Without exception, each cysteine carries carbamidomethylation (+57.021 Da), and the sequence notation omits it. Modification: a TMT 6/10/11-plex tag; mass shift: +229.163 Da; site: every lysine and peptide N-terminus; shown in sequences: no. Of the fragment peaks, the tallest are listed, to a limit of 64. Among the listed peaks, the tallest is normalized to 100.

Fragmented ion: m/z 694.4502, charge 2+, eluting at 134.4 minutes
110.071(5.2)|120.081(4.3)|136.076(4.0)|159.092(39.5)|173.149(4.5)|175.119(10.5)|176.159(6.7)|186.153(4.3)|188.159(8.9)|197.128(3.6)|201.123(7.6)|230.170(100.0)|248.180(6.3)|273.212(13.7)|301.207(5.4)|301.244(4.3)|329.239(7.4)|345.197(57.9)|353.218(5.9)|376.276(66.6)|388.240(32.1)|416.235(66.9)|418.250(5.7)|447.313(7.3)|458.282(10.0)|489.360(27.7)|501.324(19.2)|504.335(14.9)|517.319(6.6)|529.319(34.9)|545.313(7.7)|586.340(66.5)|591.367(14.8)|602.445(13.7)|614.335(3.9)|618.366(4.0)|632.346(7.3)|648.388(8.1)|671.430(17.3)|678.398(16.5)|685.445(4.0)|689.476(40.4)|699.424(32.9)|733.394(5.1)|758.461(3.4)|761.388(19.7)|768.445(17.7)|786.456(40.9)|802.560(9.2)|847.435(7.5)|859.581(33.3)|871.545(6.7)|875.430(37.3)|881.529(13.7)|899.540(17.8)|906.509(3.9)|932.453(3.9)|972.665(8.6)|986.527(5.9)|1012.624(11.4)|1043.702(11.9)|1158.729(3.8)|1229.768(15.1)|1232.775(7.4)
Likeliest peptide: DAIGISLLK
Match probability: 0.65
Not ruled out: DAIGLSLIK - 0.30
Annotated peaks, assuming the first:
ion	m/z
IS internal	201.123
whole tag	230.170
b1	345.197
y1	376.276
a2	388.240
b2	416.235
y2	489.360
a3	501.324
b3	529.319
b4	586.340
y3	602.445
a5	671.430
prec-H2O 2+	685.445
y4	689.476
b5	699.424
a6	758.461
b6-H2O	768.445
b6	786.456
y5	802.560
y6	859.581
a7	871.545
b7-H2O	881.529
b7	899.540
y7	972.665
b8	1012.624
y8	1043.702
Likely co-fragmented peptide: VESSENWLDISSGAK (3+, m/z 694.04): y2 447.313, b2 458.282, y3 504.335, b3 545.313, y4 591.367, b4 632.346, y5 678.398, b5 761.388, b6 875.430, y7 906.509

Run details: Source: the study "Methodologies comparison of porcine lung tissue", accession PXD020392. The biological material was derived from Sus scrofa domesticus. Sample conditions: material: lung tissue; tmt mix: control and hydrogen sulfide inhalation lung samples; fraction: fraction 4. Proteins were proteolysed with trypsin. Instrument = Orbitrap Fusion Lumos; fragmentation = HCD.